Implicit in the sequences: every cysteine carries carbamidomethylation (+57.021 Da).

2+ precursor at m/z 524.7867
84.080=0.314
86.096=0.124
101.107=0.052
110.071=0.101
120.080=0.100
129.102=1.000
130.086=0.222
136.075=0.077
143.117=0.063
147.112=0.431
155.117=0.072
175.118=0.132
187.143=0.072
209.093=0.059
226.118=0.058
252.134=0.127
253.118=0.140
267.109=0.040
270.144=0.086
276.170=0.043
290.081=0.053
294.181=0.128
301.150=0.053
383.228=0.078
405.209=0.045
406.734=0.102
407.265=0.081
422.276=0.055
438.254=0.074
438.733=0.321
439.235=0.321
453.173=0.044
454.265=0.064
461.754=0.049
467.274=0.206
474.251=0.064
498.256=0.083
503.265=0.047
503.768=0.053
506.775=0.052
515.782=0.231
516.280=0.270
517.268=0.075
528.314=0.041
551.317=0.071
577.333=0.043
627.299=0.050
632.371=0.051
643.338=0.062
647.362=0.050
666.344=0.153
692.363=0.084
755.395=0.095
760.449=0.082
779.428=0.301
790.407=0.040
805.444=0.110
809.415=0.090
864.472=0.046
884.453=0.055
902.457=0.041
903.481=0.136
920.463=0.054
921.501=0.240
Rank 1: [+26.0157]-DKLDEKFK - very likely
Monoisotopic mass: 1047.5601 Da
Mass error: -1.2 ppm
Explained intensity: 56%
Backbone bonds with an ion: 7 of 7
Protein's organism: Prevotella intermedia
Residues the ladder does not order: none
Labelled peaks: 84.080 Imm-K-NH3; 86.096 Imm-L/I; 101.107 Imm-K; 120.080 Imm-F; 129.102 y1-H2O; 130.086 y1-NH3; 147.112 y1; 252.134 b2-H2O; 253.118 b2-NH3; 270.144 b2; 276.170 y2-H2O; 294.181 y2; 383.228 b3; 405.209 int(EKF); 422.276 y3; 454.265 y7(2+); 498.256 b4; 515.782 parent-H2O(2+); 516.280 parent-H2O(2+) 13C; 551.317 y4; 627.299 b5; 666.344 y5; 755.395 b6; 779.428 y6; 884.453 b7-H2O; 902.457 b7

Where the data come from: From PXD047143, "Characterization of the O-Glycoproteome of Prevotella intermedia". Organism(s): Prevotella intermedia ATCC 25611 = DSM 20706. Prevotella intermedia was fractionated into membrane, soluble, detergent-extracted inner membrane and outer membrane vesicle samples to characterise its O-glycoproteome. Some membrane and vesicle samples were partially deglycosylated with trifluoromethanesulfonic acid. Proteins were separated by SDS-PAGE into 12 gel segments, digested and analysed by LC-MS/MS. Recorded for this sample: strain: ATCC 25611. The protease here was trypsin. Measurements were performed with Orbitrap Fusion Lumos as the instrument.